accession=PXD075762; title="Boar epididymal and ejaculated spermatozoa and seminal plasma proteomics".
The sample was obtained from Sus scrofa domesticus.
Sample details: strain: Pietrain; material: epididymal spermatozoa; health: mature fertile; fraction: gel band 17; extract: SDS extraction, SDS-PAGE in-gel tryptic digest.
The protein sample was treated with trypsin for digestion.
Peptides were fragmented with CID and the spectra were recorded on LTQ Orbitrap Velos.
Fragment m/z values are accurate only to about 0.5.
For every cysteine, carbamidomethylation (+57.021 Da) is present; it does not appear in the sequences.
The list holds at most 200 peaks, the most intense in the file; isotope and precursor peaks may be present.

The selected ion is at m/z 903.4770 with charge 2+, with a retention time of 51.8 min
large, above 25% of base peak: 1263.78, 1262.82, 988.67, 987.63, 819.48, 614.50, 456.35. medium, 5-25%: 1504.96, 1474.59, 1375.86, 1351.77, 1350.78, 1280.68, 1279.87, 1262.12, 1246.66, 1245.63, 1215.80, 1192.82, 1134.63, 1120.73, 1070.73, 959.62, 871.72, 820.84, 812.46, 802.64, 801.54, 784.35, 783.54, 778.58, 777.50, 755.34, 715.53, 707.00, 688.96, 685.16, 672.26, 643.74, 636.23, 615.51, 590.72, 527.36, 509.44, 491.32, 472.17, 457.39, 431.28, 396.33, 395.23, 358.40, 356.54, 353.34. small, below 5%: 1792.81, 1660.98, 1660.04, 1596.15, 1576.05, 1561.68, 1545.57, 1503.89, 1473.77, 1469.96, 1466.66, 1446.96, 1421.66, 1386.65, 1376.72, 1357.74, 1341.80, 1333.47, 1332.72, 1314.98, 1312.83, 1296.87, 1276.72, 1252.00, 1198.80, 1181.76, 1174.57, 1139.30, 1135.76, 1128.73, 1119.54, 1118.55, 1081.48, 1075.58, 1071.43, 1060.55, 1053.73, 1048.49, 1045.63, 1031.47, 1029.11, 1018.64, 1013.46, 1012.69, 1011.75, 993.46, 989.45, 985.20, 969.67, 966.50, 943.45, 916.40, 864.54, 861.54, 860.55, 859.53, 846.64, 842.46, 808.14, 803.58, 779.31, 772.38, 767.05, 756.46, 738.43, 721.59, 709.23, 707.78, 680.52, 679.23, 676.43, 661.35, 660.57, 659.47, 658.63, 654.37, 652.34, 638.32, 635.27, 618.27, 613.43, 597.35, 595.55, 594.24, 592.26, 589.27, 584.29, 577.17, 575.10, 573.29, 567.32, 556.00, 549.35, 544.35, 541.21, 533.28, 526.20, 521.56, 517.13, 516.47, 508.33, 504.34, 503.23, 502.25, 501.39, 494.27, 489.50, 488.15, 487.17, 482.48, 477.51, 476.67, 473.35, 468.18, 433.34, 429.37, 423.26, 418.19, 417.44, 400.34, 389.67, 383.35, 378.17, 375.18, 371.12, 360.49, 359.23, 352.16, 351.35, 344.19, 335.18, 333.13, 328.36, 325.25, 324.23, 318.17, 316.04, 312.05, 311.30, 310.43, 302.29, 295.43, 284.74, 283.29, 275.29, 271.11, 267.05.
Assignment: SSQGAIQM(+15.99)PLYSAPIVK, probability 99%
Error: +0.1 ppm
Intensity explained: 43%
Cleavages seen: 10 of 16
Residues the ladder does not order: S1-Q3, G4-A5, P14-K17
Peak identities: b5 = 431.28; y4 = 456.35; y5-H2O = 509.44; y5 = 527.36; b6 = 544.35; y6 = 614.50; y6 isotope = 615.51; b7-H2O = 654.37; b7 = 672.26; y7 = 777.50; y7 isotope = 778.58; b8-H2O = 801.54; b8-H2O isotope = 802.64; b8 = 819.48; b9 = 916.40; y9-H2O = 969.67; y9 = 987.63; y9 isotope = 988.67; y10 = 1134.63; y10 isotope = 1135.76; b11-H2O = 1174.57; y11-NH3 = 1245.63; y11-NH3 isotope = 1246.66; y11 = 1262.82; b13-H2O = 1332.72; b13 = 1350.78; b13 isotope = 1351.77; y12 = 1375.86; y12 isotope = 1376.72; y14 = 1503.89